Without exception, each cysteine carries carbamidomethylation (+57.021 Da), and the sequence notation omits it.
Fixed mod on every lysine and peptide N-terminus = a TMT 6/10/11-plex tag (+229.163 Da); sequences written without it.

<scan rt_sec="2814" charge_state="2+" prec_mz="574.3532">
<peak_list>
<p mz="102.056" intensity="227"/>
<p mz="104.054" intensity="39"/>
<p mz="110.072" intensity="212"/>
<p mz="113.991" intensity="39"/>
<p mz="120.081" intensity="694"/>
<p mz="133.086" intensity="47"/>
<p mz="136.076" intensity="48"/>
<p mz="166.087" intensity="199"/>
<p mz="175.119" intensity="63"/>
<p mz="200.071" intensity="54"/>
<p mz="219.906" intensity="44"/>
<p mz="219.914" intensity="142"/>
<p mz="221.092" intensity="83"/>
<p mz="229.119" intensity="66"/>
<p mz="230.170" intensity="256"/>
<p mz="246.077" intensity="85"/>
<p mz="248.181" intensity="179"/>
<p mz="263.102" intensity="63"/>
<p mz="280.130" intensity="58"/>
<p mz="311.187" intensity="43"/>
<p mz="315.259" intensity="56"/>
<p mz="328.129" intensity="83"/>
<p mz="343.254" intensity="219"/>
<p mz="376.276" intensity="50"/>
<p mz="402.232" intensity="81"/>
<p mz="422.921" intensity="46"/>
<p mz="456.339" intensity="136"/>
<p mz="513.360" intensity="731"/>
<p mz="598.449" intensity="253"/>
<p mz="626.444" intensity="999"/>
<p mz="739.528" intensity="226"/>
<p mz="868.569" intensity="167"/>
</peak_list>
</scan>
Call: ILGLLENF
Chance of being right: 0.99
Molecular formula: C52[13C]4H91N10[15N]O14 | Theoretical neutral mass: 1146.6852 Da | Matched intensity: 75% | Cleavages seen: 7 of 7 | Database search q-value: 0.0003 | Organism: Homo sapiens | Order not shown by the fragments: none
Matched peaks: 102.056 is Imm-E, 120.081 is Imm-F, 166.087 is y1, 230.170 is whole tag, 263.102 is y2-NH3, 280.130 is y2, 315.259 is a1, 343.254 is b1, 456.339 is b2, 513.360 is b3, 598.449 is a4, 626.444 is b4, 739.528 is b5, 868.569 is b6

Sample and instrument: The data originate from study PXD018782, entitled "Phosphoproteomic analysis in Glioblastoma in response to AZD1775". Species of origin: Homo sapiens. The study characterises how the WEE1 inhibitor AZD1775 changes tyrosine and motif-specific serine/threonine phosphorylation in glioblastoma patient-derived xenograft lines. Tumour tissue samples were TMT-labelled and multiplexed, then phosphopeptides were enriched and measured by LC-MS/MS, so each run holds several treatment conditions. Proteolysis was carried out with trypsin. Fragment ions were generated by HCD.